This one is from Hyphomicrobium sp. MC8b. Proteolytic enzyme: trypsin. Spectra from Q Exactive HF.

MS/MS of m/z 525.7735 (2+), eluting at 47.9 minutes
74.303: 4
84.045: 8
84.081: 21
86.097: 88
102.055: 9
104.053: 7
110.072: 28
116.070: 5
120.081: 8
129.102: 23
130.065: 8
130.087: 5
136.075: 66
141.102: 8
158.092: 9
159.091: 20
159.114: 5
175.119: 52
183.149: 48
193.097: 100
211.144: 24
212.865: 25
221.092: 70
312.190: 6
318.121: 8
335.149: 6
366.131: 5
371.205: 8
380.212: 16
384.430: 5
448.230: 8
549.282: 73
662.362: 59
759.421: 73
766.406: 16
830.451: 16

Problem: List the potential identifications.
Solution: GYAPLTLC(+57.02)R
Assignment confidence: 0.99
Other candidates: none close

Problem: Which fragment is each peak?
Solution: 193.097: a2, 86.097: Imm-L/I, 549.282: y4, 759.421: y6, 221.092: b2, 136.075: Imm-Y, 662.362: y5, 175.119: y1, 183.149: int(PL-CO), 211.144: int(PL), 380.212: y6++, 830.451: y7, 158.092: y1-NH3, 448.230: y3, 371.205: y6-H2O++, 318.121: y2-NH3, 312.190: int(PLT), 335.149: y2

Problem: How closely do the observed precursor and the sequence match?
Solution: The computed m/z is 525.7737; the error is therefore -0.3 ppm.

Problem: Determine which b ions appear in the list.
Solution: b2.

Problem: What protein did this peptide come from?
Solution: Replication restart protein PriA (priA, A0A1I7NS77, Hyphomicrobium facile), residues 444 to 452 (shared; other genes: 1).